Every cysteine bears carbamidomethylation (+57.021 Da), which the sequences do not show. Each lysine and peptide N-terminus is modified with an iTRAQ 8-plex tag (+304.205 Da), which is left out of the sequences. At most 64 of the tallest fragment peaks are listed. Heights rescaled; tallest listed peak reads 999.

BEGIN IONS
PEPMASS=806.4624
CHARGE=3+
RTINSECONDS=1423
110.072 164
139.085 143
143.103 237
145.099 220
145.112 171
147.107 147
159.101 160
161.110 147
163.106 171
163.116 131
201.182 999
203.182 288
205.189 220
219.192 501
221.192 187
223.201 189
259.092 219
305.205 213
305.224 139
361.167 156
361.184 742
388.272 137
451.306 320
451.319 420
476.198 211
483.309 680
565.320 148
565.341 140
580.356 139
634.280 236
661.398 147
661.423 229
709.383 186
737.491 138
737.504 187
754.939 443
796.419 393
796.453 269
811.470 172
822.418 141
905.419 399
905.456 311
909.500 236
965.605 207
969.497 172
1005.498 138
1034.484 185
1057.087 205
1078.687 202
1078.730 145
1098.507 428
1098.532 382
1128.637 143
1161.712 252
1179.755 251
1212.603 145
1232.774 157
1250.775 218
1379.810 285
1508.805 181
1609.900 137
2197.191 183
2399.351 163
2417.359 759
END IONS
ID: KLDLTAEELSEEK (confidence 0.99)
Modified residues: only the fixed ones; Precursor mass error: -7.2 ppm; Backbone bonds with an ion: 11 of 12; Observed mass: 2416.365 Da
Peaks accounted for: 2417.36 -> prec, 483.31 -> b3²⁺, 754.94 -> b8²⁺, 451.32 -> y1, 796.42 -> y4, 1379.81 -> b7, 1161.71 -> b5-H2O, 1179.76 -> b5, 909.50 -> y5, 1250.78 -> b6, 965.61 -> b3, 1078.69 -> b4, 737.50 -> b1, 709.38 -> y3, 811.47 -> b9²⁺, 1232.77 -> b6-H2O, 580.36 -> y2

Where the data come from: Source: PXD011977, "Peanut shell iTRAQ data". Sample species: Arachis hypogaea. The sample was digested using trypsin. The mass spectrometer was TripleTOF 5600.